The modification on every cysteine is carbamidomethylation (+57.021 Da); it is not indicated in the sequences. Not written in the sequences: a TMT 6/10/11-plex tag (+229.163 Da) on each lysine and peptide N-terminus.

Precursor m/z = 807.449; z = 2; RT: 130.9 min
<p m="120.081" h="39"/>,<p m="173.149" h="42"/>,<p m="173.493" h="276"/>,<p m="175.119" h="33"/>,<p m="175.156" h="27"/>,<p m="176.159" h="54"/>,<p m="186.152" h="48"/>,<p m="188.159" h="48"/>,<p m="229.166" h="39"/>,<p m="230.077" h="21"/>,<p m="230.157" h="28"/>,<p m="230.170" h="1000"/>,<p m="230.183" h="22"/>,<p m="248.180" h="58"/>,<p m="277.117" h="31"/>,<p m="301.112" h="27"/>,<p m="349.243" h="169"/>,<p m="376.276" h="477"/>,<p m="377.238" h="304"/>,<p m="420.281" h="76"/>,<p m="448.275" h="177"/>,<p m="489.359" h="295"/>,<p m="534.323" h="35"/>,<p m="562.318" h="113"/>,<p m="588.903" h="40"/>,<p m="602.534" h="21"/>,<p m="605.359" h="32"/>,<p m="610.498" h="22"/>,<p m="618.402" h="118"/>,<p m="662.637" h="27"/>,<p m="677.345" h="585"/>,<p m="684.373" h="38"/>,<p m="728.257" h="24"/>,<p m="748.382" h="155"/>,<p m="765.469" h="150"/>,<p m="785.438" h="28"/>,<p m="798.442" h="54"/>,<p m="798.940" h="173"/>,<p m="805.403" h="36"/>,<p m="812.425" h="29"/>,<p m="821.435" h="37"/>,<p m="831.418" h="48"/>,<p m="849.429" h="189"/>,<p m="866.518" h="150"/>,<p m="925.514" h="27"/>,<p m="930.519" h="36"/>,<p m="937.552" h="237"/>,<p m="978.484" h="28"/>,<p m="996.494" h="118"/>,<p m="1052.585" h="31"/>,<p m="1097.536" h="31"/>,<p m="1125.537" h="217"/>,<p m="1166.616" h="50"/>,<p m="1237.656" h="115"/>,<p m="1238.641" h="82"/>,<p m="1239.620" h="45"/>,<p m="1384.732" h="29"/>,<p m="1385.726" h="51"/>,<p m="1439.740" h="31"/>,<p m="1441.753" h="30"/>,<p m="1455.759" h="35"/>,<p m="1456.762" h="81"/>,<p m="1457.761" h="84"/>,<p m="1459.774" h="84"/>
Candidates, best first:
- FANDATFEIK (very strong, 99%)
Modified residues: only the fixed ones
Intensity explained: 76%
Bonds covered: 9 of 9
Precursor neutral mass: 1612.883 Da
Order not shown by the fragments: none
Assigned peaks:
* 376.276 = y1
* 489.359 = y2
* 618.402 = y3
* 765.469 = y4
* 866.518 = y5
* 937.552 = y6
* 1052.585 = y7
* 1166.616 = y8
* 1237.656 = y9
* 377.238 = b1
* 448.275 = b2
* 562.318 = b3
* 677.345 = b4
* 748.382 = b5
* 849.429 = b6
* 996.494 = b7
* 1125.537 = b8
* 831.418 = b6-H2O
* 978.484 = b7-H2O
* 349.243 = a1
* 420.281 = a2
* 534.323 = a3
* 821.435 = a6
* 798.442 = precursor-H2O++
* 798.940 = precursor-NH3++
* 230.077 = internal-ND
* 277.117 = internal-FE
* 301.112 = internal-AND
* 120.081 = F immonium
* 230.170 = whole tag

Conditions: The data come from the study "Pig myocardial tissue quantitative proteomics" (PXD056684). The analysed material came from Sus scrofa domesticus. Sample details: strain: Large White; material: myocardial tissue. Protein digestion was performed with trypsin. Peptides were fragmented with HCD and the spectra were recorded on Orbitrap Fusion.